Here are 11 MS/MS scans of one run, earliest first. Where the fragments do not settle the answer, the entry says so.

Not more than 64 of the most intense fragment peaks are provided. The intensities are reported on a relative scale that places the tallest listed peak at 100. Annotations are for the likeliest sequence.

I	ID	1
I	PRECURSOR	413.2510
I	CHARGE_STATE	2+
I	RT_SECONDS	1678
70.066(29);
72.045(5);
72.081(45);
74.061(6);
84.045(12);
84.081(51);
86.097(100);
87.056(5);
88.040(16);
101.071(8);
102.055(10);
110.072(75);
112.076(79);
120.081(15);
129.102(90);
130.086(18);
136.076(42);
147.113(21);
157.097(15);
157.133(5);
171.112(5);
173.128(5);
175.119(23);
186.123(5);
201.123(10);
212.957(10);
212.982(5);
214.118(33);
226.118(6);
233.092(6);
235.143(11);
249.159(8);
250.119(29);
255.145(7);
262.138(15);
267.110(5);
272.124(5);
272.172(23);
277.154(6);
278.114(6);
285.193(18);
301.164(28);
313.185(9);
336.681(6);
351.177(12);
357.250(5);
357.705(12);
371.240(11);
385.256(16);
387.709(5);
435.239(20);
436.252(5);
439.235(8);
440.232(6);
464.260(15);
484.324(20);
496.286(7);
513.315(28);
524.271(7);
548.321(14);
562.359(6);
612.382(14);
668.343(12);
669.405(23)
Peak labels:
175.119: y1 +R
272.172: y2 +P
385.256: y3 +L
513.315: y4 +Q
612.382: y5 +V
669.405: y6 +G
157.097: b1 +[Formyl]-K
214.118: b2 +G
313.185: b3 +V
255.145: y2-NH3
496.286: y4-NH3
129.102: a1
186.123: a2
285.193: a3
70.066: imm(P)
72.081: imm(V)
84.045: imm(Q-NH3)
84.081: imm(K-NH3)
86.097: imm(L/I)
101.071: imm(Q)
First choice: [Formyl]-KGVQLPR
Conf.: possible, 60%
Not ruled out: K[Formyl]GVQLPR - unlikely, 25%
Localization is not certain.

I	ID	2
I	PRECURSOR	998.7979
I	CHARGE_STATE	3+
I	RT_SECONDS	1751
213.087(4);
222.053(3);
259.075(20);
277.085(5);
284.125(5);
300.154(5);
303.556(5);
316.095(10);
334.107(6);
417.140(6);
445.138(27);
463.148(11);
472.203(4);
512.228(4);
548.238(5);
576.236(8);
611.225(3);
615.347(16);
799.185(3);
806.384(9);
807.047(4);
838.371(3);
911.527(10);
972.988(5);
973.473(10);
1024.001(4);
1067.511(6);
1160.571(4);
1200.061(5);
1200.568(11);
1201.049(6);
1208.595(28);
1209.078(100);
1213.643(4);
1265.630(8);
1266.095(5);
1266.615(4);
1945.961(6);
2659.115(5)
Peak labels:
615.347: y6
911.527: y9 +PAK
1945.961: y19
973.473: y19++
1024.001: y20++ +T
1067.511: y21++ +S
1209.078: y24++ +PGE
1265.630: y25++ +I
277.085: b2 +EM[Oxidation]
334.107: b3 +G
463.148: b4 +E
576.236: b5 +I
1200.061: y24-H2O++
1200.568: y24-NH3++
213.087: b2-CH4SO
259.075: b2-H2O
316.095: b3-H2O
445.138: b4-H2O
548.238: a5
284.125: internal-PGE
300.154: internal-GEI
472.203: internal-PGEST
First choice: EM[Oxidation]GEIPGESTPTESSTESSQ[Deamidated]PAKPVSGQK via the M+2 peak
Conf.: likely, 75%
Not ruled out: EM[Oxidation]GEIPGESTPTESSTESSQPAKPVSGQK via the M+3 peak - unlikely, 10%
A deamidated peptide is hard to tell from a heavier isotope of the unmodified one.

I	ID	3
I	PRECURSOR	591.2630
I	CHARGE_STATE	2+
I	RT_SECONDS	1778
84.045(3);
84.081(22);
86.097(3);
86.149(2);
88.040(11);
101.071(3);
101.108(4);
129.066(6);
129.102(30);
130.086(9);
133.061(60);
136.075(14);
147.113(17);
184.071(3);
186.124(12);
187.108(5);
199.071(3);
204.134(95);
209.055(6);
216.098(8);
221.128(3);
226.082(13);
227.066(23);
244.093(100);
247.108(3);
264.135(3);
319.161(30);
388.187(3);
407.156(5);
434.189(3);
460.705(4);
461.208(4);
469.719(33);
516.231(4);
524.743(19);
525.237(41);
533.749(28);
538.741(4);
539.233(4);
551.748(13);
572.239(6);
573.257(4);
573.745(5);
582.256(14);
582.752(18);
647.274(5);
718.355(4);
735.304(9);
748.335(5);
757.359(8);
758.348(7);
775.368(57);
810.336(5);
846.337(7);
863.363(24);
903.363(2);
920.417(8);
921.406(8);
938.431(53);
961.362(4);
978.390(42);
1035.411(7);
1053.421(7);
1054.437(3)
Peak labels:
147.113: y1 +K
204.134: y2 +G
319.161: y3 +D
434.189: y4 +D
775.368: y7 +GQR
388.187: y7++
938.431: y8 +Y
469.719: y8++
533.749: y9++ +Q
244.093: b2 +DQ
407.156: b3 +Y
748.335: b6 +GQR
863.363: b7 +D
978.390: b8 +D
1035.411: b9 +G
129.102: y1-H2O
130.086: y1-NH3
186.124: y2-H2O
187.108: y2-NH3
573.257: y5-NH3
757.359: y7-H2O
758.348: y7-NH3
920.417: y8-H2O
921.406: y8-NH3
461.208: y8-NH3++
524.743: y9-H2O++
525.237: y9-NH3++
226.082: b2-H2O
227.066: b2-NH3
846.337: b7-NH3
961.362: b8-NH3
88.040: a1
216.098: a2
582.256: parent-H2O++
582.752: parent-NH3++
84.045: imm(Q-NH3)
84.081: imm(K-NH3)
101.071: imm(Q)
101.108: imm(K)
136.075: imm(Y)
First choice: DQYGQRDDGK
Conf.: confident, 99%
PTMs: none
Error: +0.5 ppm

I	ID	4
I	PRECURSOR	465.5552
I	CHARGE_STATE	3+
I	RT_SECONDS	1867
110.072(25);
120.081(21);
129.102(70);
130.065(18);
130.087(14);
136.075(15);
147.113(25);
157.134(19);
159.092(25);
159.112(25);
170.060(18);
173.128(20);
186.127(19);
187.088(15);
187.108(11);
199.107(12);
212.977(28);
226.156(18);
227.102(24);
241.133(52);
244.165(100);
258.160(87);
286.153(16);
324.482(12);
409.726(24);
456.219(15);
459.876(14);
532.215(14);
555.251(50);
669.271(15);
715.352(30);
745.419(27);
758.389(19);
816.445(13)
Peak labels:
147.113: y1 +K
244.165: y2 +P
532.215: y4 +HC[Trioxidation]
669.271: y5 +H
555.251: y9++
286.153: b2 +WV
129.102: y1-H2O
130.087: y1-NH3
226.156: y2-H2O
258.160: a2
459.876: parent-NH3+++
199.107: internal-PE-CO
227.102: internal-PE
715.352: internal-PEITHH
110.072: imm(H)
159.092: imm(W)
First choice: WVPEITHHC[Trioxidation]PK
Conf.: probable, 90%
PTMs: trioxidation on C9
Error: -0.8 ppm

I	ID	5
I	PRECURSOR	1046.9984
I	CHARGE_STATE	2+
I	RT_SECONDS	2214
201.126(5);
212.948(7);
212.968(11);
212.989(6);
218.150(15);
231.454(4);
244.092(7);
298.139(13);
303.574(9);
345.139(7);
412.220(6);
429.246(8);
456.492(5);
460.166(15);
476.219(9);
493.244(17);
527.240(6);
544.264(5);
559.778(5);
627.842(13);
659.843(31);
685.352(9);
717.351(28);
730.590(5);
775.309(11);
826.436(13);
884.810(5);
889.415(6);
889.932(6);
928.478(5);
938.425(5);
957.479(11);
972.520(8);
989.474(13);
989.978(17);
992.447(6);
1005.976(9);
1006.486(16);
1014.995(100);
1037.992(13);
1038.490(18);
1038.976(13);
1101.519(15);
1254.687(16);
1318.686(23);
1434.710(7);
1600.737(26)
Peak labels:
218.150: y2 +AK
493.244: y4 +QM[Oxidation]
1318.686: y12
659.843: y12++
717.351: y13++ +N[Deamidated]
889.415: y16++ +TQD
989.474: y18++ +TV
775.309: b7
1101.519: b10 +GIR
1600.737: b15
938.425: b17++ +QM[Oxidation]
201.126: y2-NH3
429.246: y4-CH4SO
476.219: y4-NH3
928.478: y9-CH4SO
1254.687: y12-CH4SO
627.842: y12-CH4SO++
685.352: y13-CH4SO++
957.479: y18-CH4SO++
298.139: b3-H2O
527.240: b5-H2O
1014.995: parent-CH4SO++
1037.992: parent-H2O++
1038.490: parent-NH3++
244.092: internal-QD
345.139: internal-TQD
460.166: internal-TQDN[Deamidated]
989.978: y18++ iso1
First choice: DTVTQDN[Deamidated]GIRPSSLDQM[Oxidation]AK
Conf.: likely, 65%

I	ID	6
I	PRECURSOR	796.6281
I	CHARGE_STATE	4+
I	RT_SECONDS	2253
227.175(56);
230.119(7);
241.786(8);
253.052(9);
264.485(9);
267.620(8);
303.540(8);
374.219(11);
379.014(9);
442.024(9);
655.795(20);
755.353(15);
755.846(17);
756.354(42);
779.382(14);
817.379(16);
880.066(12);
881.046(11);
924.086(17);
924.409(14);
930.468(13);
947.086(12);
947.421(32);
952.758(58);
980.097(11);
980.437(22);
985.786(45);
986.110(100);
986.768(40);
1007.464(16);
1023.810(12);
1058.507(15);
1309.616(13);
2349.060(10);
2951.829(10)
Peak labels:
374.219: y3 +AQR
817.379: y7
930.468: y8 +L
1058.507: y9 +Q
1309.616: y11 +NH
880.066: y22+++
952.758: y24+++ +SM
985.786: y25+++ +V
227.175: b2 +LL
First choice: LLVSMC[Propionamide]QGNRDENQNVNHQLAQEDAQR via the M+2 peak
Conf.: likely, 80%

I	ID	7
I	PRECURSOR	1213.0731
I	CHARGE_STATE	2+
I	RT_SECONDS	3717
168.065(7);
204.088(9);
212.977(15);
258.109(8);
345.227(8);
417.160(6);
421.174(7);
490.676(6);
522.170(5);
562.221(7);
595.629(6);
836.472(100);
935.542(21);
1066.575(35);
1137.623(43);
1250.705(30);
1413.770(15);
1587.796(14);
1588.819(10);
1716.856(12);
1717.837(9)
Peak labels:
345.227: y3 +VAR
836.472: y8
935.542: y9 +V
1066.575: y10 +M
1137.623: y11 +A
1250.705: y12 +L
1413.770: y13 +Y
1587.796: y14 +C[Propionamide]
1716.856: y15 +E
417.160: b4
562.221: b5-H2O
258.109: internal-QE
421.174: internal-YQE
First choice: SVDDYQEC[Propionamide]YLAMVPSHAVVAR via the M+1 peak
Conf.: confident, 99%
PTMs: propionamide on C8

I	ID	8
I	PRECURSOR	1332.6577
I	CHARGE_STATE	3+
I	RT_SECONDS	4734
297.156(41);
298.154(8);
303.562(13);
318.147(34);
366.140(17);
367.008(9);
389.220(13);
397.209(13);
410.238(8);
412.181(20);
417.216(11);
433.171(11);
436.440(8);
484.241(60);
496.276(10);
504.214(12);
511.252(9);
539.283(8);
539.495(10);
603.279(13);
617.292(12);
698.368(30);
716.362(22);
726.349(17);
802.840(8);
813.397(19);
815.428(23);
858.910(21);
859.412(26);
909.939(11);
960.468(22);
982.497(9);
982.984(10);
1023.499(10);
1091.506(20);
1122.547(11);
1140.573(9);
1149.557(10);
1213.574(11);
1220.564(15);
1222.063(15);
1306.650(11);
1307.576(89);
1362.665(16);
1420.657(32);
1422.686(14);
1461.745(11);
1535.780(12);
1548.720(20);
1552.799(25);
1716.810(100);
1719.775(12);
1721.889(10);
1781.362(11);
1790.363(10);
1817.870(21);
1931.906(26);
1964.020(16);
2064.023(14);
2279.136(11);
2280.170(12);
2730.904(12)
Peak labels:
397.209: y3 +YSK
484.241: y4 +S
698.368: y6 +TI
813.397: y7 +D
960.468: y8 +F
1091.506: y9 +M
1220.564: y10 +E
1307.576: y11 +S
1420.657: y12 +I
1548.720: y13 +Q
1716.810: y15 +PA
858.910: y15++
1817.870: y16 +T
1931.906: y17 +N
1222.063: y22++
318.147: b3 +VM[Oxidation]A
417.216: b4 +V
603.279: b6 +DA
716.362: b7 +L
815.428: b8 +V
1140.573: b11 +TSH
1552.799: b15
982.984: b19++
2064.023: b20 +V
2279.136: b22 +NT
1781.362: y33-NH3++
539.283: b6-CH4SO
1122.547: b11-H2O
909.939: b18-NH3++
1023.499: b20-H2O++
389.220: a4
297.156: internal-PAQ
410.238: internal-PAQI
433.171: internal-M[Oxidation]AVD
859.412: y15++ iso1
First choice: VM[Oxidation]AVDALVTSHPLTTPAN[Deamidated]EVNTPAQISEMFDTISYSK via the M+1 peak
Conf.: possible, 50%
Not ruled out: VM[Oxidation]AVDALVTSHPLTTPANEVNTPAQISEMFDTISYSK via the M+2 peak - unlikely, 30%; VM[Oxidation]AVDALVTSHPLTTPADEVNTPAQISEMFDTISYSK via the M+1 peak - unlikely, 5%

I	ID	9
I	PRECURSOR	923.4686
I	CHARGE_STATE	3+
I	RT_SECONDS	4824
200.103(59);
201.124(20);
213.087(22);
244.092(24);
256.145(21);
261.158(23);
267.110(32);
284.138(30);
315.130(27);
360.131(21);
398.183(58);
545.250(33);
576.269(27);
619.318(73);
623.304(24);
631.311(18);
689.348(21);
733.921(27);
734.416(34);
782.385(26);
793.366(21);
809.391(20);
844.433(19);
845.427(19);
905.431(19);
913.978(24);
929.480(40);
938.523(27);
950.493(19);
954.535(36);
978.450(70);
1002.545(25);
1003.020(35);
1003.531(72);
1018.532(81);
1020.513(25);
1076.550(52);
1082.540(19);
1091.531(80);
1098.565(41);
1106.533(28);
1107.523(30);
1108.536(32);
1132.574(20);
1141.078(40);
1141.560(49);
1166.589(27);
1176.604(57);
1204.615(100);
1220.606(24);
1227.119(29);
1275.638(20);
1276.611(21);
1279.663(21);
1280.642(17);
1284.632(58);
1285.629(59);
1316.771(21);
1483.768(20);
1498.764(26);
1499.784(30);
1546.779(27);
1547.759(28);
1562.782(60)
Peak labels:
261.158: y2 +NK
576.269: y5 +GEE
689.348: y6 +L
1098.565: y11
733.921: y14++ +VRL
929.480: y17++ +FED
1003.020: y18++ +F
1076.550: y19++ +F
1141.078: y20++ +E
1176.604: y21++ +A
1227.119: y22++ +T
1284.632: y23++ +D
200.103: b2 +AQ
315.130: b3 +D
1132.574: y20-NH3++
1275.638: y23-H2O++
First choice: AQDTAEFFFEDVRLPAGALLGEENK via the M+1 peak
Conf.: probable, 90%
PTMs: none

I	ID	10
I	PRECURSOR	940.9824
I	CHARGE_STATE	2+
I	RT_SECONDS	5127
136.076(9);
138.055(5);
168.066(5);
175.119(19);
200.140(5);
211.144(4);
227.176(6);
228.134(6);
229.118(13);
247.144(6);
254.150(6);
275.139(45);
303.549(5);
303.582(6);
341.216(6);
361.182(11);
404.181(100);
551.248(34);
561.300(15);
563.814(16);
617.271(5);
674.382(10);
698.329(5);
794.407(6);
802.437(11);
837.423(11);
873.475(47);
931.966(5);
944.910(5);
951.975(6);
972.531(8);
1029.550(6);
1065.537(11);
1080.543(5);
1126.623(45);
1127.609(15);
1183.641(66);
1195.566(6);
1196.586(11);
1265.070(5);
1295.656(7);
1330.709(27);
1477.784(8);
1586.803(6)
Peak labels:
175.119: y1 +R
361.182: y3 +AD
561.300: y5 +SI
674.382: y6 +L
802.437: y7 +Q
873.475: y8 +A
1126.623: y11 +PGV
563.814: y11++
1183.641: y12 +G
1330.709: y13 +F
1477.784: y14 +F
275.139: b2 +[Formyl]-FV
404.181: b3 +E
551.248: b4 +F
247.144: a2
931.966: parent-H2O++
228.134: internal-GVA
229.118: internal-VE
254.150: internal-PGV
First choice: [Formyl]-FVEFFGPGVAQLSIADR
Conf.: probable, 85%
PTMs: formylation on the N-terminus
Error: +1.8 ppm

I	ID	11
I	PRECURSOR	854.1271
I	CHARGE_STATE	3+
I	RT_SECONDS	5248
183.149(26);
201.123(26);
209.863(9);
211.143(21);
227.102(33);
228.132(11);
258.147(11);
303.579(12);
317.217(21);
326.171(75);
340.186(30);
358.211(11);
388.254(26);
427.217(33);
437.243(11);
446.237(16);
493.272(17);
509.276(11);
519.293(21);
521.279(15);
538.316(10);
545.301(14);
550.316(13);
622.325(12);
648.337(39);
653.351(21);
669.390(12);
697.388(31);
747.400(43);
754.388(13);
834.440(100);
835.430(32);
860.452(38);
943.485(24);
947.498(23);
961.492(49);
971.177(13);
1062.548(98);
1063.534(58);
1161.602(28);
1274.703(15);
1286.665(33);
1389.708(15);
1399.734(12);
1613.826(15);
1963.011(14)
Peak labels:
317.217: y3 +GLK
388.254: y4 +A
519.293: y5 +M
648.337: y6 +E
747.400: y7 +V
834.440: y8 +S
1062.548: y10 +DI
1161.602: y11 +V
1274.703: y12 +L
1389.708: y13 +D
227.102: b2 +PE
340.186: b3 +L
437.243: b4 +P
550.316: b5 +L
697.388: b6 +F
860.452: b7 +Y
961.492: b8 +T
1286.665: b11 +PID
1399.734: b12 +L
1613.826: b14 +VD
943.485: b8-H2O
669.390: a6
183.149: internal-LP-CO
201.123: internal-IS
211.143: internal-LP
326.171: internal-PID
358.211: internal-PLF
427.217: internal-TPID
622.325: internal-PLFYT
653.351: internal-PIDLVD
First choice: PELPLFYTPIDLVDISVEMAGLK
Conf.: confident, 99%
PTMs: none
Error: +1.9 ppm

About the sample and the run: Material from Bos taurus was analysed. Experimental condition: strain: German Holstein; material: kidney cortex and medulla; medium: total mixed ration, 15% crude protein. The proteins underwent trypsin digestion. Tandem mass spectra were obtained on Q Exactive HF.